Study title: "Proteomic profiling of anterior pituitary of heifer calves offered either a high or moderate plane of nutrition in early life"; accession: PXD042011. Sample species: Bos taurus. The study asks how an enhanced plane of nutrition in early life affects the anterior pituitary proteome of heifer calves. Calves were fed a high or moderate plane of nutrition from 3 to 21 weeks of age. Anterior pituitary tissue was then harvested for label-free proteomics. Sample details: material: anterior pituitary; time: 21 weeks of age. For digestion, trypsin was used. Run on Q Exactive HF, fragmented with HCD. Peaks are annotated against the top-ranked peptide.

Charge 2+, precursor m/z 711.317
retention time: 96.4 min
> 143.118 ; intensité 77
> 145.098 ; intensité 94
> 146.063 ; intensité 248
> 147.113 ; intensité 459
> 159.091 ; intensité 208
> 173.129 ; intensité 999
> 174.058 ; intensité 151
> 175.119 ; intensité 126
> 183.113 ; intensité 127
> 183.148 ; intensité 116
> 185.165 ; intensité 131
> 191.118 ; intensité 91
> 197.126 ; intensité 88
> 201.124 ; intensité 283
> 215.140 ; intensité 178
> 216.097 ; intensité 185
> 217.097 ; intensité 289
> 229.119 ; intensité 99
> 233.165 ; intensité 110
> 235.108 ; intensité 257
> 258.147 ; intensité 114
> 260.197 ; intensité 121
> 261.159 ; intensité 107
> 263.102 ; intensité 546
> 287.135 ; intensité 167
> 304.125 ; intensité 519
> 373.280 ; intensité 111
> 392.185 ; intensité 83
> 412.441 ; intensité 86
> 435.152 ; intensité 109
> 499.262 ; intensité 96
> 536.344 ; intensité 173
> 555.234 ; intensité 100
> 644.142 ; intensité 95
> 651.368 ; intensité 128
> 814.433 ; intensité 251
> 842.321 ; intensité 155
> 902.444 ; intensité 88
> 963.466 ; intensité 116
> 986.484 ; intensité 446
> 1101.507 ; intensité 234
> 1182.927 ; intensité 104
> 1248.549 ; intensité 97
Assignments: 147.113 y1; 986.484 y8; 814.433 y6; 146.063 a1; 1101.507 y9; 536.344 y4; 174.058 b1; 651.368 y5; 260.197 y2; 373.280 y3; 435.152 internal-FDGD
Candidate: (+42.01)-MFDGDYDYLIK
P(correct): 99%
Modified residues: acetylation on the N-terminus
Chemical formula: C66H92N12O21S
Monoisotopic mass: 1420.6221 Da
Explained intensity: 29%
Bond coverage: 9 of 10
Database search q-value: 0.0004